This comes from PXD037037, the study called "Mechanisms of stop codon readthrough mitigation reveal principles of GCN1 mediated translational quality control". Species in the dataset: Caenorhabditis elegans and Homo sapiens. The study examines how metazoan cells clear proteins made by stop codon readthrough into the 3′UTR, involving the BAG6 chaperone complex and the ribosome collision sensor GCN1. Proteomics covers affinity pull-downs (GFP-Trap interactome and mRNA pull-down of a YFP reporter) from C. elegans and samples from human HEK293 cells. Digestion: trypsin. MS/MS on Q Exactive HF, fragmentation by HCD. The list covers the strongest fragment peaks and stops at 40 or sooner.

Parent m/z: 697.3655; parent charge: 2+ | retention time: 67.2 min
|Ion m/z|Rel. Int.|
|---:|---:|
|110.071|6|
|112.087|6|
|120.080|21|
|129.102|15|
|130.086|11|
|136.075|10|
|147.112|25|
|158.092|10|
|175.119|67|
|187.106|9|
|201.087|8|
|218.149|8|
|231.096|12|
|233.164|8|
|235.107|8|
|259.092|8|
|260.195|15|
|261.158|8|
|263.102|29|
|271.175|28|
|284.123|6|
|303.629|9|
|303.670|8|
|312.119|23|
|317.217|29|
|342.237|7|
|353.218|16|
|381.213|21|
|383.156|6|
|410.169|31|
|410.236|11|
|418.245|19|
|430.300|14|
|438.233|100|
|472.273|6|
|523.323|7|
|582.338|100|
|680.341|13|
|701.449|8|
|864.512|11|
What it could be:
  EEAAEYAK[Carboxymethyl]LLAK | 35%
Neutral mass: 1392.716 Da
What each peak is: 147.112 -> y1+, 218.149 -> y2+, 701.449 -> y6+, 864.512 -> y7+, 259.092 -> b2+, 129.102 -> y1-H2O+, 130.086 -> y1-NH3+, 312.119 -> b3-H2O+, 383.156 -> b4-H2O+, 231.096 -> a2+, 136.075 -> immonium Y